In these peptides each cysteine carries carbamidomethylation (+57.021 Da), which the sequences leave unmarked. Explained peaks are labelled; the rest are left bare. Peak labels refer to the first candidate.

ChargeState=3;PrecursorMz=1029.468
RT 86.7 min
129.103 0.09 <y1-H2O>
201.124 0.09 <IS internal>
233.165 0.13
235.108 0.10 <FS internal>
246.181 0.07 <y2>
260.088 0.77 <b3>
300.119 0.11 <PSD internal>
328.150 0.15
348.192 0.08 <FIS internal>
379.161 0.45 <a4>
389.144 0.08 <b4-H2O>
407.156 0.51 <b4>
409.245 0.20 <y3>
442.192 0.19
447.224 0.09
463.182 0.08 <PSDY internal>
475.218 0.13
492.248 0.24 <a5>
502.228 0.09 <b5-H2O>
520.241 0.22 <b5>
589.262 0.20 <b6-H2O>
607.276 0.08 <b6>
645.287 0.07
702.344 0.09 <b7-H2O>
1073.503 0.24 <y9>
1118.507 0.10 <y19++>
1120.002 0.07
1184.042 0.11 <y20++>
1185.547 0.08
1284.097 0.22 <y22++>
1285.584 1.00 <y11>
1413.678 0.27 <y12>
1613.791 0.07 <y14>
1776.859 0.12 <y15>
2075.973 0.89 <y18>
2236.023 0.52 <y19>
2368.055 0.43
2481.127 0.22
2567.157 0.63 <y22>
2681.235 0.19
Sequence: SGDFISLMCPSDYSIKPDGCFSNVYVK (very high)
Calculated monoisotopic mass: 3085.3871 Da | Bond coverage: 14 of 26 | Measured neutral mass: 3085.382 Da | Order not shown by the fragments: S1-D3, P10-D12, S14-I15, P17-D18, G19-V24, V26-K27

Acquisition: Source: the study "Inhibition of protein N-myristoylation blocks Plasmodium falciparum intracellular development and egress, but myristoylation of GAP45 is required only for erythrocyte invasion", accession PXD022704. Taxon: Plasmodium falciparum 3D7. Recorded for this sample: strain: 3D7; material: schizont-stage parasites (saponin-lysed infected erythrocytes); treatment: vehicle (DMSO); time: 11 hours labelling, 34 to 45 hours post-invasion; medium: RPMI 1640 with Albumax II; extract: YnMyr-labelled proteins, neutravidin enriched. Protein digestion was performed with trypsin. Instrument used: Q Exactive.